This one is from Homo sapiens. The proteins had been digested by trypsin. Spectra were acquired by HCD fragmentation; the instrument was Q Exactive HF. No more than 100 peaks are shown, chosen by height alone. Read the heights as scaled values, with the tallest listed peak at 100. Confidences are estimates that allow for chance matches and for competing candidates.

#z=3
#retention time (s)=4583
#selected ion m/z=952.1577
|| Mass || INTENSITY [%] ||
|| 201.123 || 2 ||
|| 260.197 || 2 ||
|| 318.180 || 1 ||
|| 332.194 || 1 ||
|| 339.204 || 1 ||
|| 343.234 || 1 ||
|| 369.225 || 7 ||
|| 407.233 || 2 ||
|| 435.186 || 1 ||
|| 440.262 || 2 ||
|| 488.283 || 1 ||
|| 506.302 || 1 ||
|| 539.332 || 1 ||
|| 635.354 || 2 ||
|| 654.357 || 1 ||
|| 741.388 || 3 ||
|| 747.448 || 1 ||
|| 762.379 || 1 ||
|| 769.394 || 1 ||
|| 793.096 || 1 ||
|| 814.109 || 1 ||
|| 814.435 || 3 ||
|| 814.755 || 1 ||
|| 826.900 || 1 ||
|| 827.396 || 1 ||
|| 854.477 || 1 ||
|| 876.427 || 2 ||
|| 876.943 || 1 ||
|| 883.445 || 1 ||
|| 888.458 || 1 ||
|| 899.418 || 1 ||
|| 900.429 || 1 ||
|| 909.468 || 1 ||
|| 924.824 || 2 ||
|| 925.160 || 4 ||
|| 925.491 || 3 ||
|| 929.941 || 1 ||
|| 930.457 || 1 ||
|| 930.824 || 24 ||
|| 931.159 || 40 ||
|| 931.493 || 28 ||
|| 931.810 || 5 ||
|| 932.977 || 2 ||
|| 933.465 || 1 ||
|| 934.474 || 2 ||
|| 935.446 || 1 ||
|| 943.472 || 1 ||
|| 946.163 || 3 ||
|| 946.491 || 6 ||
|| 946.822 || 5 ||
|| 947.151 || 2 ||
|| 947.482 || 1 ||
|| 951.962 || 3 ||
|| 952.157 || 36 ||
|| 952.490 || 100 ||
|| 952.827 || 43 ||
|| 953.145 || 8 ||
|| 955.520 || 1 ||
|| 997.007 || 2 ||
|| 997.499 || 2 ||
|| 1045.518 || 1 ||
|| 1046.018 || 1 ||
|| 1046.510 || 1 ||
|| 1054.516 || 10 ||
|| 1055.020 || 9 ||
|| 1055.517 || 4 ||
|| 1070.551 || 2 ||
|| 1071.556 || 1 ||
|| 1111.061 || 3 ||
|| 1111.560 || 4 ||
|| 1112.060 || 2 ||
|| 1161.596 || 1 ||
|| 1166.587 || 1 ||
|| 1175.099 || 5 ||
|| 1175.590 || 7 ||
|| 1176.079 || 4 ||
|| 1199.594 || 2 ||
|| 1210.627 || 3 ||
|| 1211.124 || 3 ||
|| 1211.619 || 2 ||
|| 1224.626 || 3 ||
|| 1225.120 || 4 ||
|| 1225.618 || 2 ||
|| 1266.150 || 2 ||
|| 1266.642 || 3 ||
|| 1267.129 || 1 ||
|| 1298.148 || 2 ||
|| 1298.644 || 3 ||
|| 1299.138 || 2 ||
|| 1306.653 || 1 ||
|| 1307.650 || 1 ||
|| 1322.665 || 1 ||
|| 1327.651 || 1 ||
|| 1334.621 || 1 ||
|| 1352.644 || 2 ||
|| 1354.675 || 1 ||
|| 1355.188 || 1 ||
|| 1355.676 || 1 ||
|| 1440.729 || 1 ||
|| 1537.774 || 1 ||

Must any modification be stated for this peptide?
Yes, the peptide bears oxidation on M23.

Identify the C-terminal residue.
K, lysine.

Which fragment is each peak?
  260.197 y2 +LK
  407.233 y3 +M[Oxidation]
  506.302 y4 +V
  747.448 y6 +IQ
  762.379 b14²⁺
  826.900 b15²⁺ +E
  876.427 b16²⁺ +V
  932.977 b17²⁺ +L
  997.007 b18²⁺ +Q
  1054.516 b19²⁺ +D
  1111.061 b20²⁺ +I
  1175.099 b21²⁺ +Q
  1224.626 b22²⁺ +V
  1298.148 b23²⁺ +M[Oxidation]
  1354.675 b24²⁺ +L
  343.234 y3-CH4SO
  1045.518 b19-H2O²⁺
  201.123 a2
  930.824 precursor-CH4SO³⁺
  946.163 precursor-H2O³⁺
  952.157 precursor³⁺
  827.396 b15²⁺ M+1
  931.159 precursor-CH4SO³⁺ M+1
  931.493 precursor-CH4SO³⁺ M+2
  946.491 precursor-H2O³⁺ M+1
  946.822 precursor-H2O³⁺ M+2
  947.151 precursor-H2O³⁺ M+3
  952.490 precursor³⁺ M+1
  952.827 precursor³⁺ M+2
  1046.018 b19-H2O²⁺ M+1
  1055.020 b19²⁺ M+1
  1055.517 b19²⁺ M+2
  1111.560 b20²⁺ M+1
  1112.060 b20²⁺ M+2
  1225.120 b22²⁺ M+1
  1225.618 b22²⁺ M+2
  1298.644 b23²⁺ M+1
  1299.138 b23²⁺ M+2
  1355.188 b24²⁺ M+1

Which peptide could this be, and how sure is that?
EVADEVTRPRPSGEEVLQDIQVM[Oxidation]LK
Est. probability: 0.99